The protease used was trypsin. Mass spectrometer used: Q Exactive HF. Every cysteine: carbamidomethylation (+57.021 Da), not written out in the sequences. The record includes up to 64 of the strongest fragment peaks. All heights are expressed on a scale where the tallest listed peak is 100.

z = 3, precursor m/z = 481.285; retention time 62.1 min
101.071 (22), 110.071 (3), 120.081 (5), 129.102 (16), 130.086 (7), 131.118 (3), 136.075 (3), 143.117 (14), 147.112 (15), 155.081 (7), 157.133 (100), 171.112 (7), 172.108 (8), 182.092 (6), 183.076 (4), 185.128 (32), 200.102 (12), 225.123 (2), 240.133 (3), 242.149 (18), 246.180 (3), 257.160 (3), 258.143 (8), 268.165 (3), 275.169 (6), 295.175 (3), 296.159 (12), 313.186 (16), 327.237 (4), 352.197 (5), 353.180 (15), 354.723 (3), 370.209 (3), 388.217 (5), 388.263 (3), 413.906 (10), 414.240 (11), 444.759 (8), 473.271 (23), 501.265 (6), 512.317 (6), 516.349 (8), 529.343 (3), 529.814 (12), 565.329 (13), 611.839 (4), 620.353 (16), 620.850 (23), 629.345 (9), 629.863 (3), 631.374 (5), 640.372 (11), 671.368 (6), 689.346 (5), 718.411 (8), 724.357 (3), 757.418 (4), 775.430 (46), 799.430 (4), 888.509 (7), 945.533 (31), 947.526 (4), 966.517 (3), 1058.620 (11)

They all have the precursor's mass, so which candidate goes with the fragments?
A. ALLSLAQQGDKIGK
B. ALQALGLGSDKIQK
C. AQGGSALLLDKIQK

B.

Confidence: 99%
Peaks accounted for: y1 147.112; y2 275.169; y4 516.349; y5 631.374; y6 718.411; y7 775.430; y7++ 388.217; y8 888.509; y8++ 444.759; y9 945.533; y9++ 473.271; y10 1058.620; y10++ 529.814; y11++ 565.329; b2 185.128; b3 313.186; y1-H2O 129.102; y1-NH3 130.086; y2-H2O 257.160; y2-NH3 258.143; y7-H2O 757.418; y12-H2O++ 620.353; y12-NH3++ 620.850; b3-H2O 295.175; b3-NH3 296.159; a2 157.133; int(LG-CO) 143.117; int(LG) 171.112; int(QA-CO) 172.108; int(QA) 200.102; int(LQ) 242.149; int(QALG) 370.209; Imm-Q 101.071